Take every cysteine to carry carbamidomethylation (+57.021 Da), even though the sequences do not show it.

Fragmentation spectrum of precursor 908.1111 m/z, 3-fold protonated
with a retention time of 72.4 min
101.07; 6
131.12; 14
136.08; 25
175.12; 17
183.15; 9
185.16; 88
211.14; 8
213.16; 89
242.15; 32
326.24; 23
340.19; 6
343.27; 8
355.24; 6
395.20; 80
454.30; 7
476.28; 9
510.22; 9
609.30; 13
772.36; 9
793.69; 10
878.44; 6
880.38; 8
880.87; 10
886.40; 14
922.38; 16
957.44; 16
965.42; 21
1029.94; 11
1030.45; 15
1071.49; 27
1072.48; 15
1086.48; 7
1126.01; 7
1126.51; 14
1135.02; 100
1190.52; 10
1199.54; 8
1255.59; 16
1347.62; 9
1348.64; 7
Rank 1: VILQPLEGIMGSDYINANYVDGYR with a sodium ion in place of a proton (+21.982 Da) (unlocalised) 90%
Fragment assignments:
- y20^2, 1135.02
- b2, 213.16
- a2, 185.16
- y3, 395.20
- int. LQ, 242.15
- y9, 1071.49
- immonium Y, 136.08
- b3, 326.24
- y17^2, 965.42
- y1, 175.12
- y8, 957.44
- y22^2, 1255.59
- y18^2 13C, 1030.45
- y20-NH3^2, 1126.51
- y7, 886.40
- y5, 609.30
- y18^2, 1029.94
- y21-NH3^2, 1190.52
- y15^2 13C, 880.87
- int. PL-CO, 183.15
- y11, 1347.62
- y4, 510.22
- y6, 772.36
- int. PL, 211.14
- y15^2, 880.38
- y20-H2O^2, 1126.01
- y19^2, 1086.48
- b4, 454.30
- int. PLE, 340.19
- immonium Q, 101.07
- int. ILQ, 355.24

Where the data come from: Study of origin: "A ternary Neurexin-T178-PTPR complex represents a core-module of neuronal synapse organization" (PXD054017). Organisms in this study: Mus musculus and Rattus norvegicus. For digestion, trypsin was used.